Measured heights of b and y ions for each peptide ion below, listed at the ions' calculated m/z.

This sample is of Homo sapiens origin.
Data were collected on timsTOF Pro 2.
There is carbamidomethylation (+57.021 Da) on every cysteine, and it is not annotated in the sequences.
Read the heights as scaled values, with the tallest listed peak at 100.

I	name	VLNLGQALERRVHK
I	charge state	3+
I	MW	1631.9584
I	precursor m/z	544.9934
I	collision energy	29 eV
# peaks
327.203[14] b3
469.288[26] y7^2+
497.308[6] b5
539.341[5] y4
568.836[12] y9^2+
597.347[25] y10^2+
653.889[34] y11^2+
695.442[10] y5
710.910[100] y12^2+
767.452[12] y13^2+
937.569[7] y7

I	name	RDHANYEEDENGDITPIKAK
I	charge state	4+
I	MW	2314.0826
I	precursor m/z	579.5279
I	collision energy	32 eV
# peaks
218.150[52] y2
240.619[76] b4^2+
278.694[30] y5^2+
297.641[71] b5^2+
346.245[49] y3
379.172[100] b6^2+
409.194[78] b3
443.694[43] b7^2+
459.329[40] y4
480.231[44] b4
508.215[64] b8^2+
556.382[86] y5
565.729[92] b9^2+
594.274[23] b5
630.250[49] b10^2+
650.841[44] y12^2+
657.429[61] y6
687.271[42] b11^2+
715.782[69] b12^2+
757.338[29] b6
770.513[30] y7
773.295[36] b13^2+
779.883[47] y14^2+
885.540[25] y8
886.380[45] b7
942.562[45] y9
1015.423[16] b8
1130.450[10] b9
1373.535[5] b11
1545.584[33] b13

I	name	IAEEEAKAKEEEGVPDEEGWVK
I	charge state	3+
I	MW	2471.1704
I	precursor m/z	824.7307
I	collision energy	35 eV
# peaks
443.214[23] b4
489.282[44] y4
572.256[56] b5
614.806[43] b11^2+
643.293[44] b6
679.328[58] b12^2+
747.367[30] y6
751.836[38] y13^2+
757.373[74] b14^2+
771.388[5] b7
842.425[36] b8
862.394[20] y7
950.968[24] y17^2+
959.447[100] y8
970.520[22] b9
992.455[59] b18^2+
1015.489[32] y18^2+
1080.011[51] y19^2+
1114.005[14] b20^2+
1115.537[33] y10
1144.532[50] y20^2+
1163.540[33] b21^2+
1180.050[23] y21^2+
1244.579[51] y11

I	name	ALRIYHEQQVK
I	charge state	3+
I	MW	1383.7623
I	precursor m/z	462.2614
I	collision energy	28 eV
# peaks
309.192[61] b5^2+
341.230[100] b3
374.240[28] y3
377.722[80] b6^2+
442.243[92] b7^2+
454.314[43] b4
502.298[48] y4
506.272[59] b8^2+
570.301[57] b9^2+
617.377[59] b5
619.836[68] b10^2+
631.341[56] y5
754.436[22] b6
768.400[40] y6
883.478[37] b7
931.463[29] y7
1011.537[70] b8
1238.664[25] b10

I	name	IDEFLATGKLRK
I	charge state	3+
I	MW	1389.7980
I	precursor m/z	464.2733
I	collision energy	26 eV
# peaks
303.214[39] y2
358.161[40] b3
387.253[45] y7^2+
416.298[30] y3
505.229[25] b4
517.329[52] y9^2+
544.393[34] y4
581.851[38] y10^2+
601.414[100] y5
622.854[39] b11^2+
639.364[88] y11^2+
702.462[99] y6
773.499[42] y7
847.420[10] b8
886.583[57] y8
1033.652[27] y9

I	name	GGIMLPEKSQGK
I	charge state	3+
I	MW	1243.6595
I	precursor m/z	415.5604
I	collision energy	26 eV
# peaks
387.211[100] y7^2+
419.225[8] y4
443.753[81] y8^2+
457.244[99] b9^2+
521.273[9] b10^2+
547.320[76] y5
676.362[61] y6
773.415[51] y7
826.449[80] b8
886.499[90] y8
1041.540[36] b10

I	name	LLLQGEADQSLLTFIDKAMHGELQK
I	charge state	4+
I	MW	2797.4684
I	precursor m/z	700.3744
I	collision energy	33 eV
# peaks
227.175[43] b2
340.259[43] b3
388.255[58] y3
468.318[97] b4
521.279[100] y9^2+
525.340[60] b5
574.320[54] y5
635.335[95] y11^2+
708.869[64] y12^2+
711.378[37] y6
725.419[55] b7
759.393[80] y13^2+
815.935[81] y14^2+
840.446[45] b8
842.419[38] y7
872.477[62] y15^2+
913.456[66] y8
915.993[53] y16^2+
968.505[32] b9
980.022[65] y17^2+
1037.536[46] y18^2+
1041.551[51] y9
1055.537[25] b10
1073.054[62] y19^2+
1156.578[21] y10
1166.086[38] y21^2+
1168.621[52] b11
1269.662[52] y11

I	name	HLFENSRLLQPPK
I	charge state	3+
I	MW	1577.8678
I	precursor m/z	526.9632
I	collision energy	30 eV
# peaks
244.166[64] y2
251.150[57] b2
341.218[90] y3
398.219[56] b3
442.722[63] b7^2+
469.277[22] y4
499.264[57] b8^2+
526.814[16] y9^2+
527.261[7] b4
555.806[58] b9^2+
591.336[100] y10^2+
619.836[72] b10^2+
641.304[55] b5
664.870[41] y11^2+
668.362[50] b11^2+
721.412[48] y12^2+
1052.621[19] y9
1110.605[19] b9
1238.664[33] b10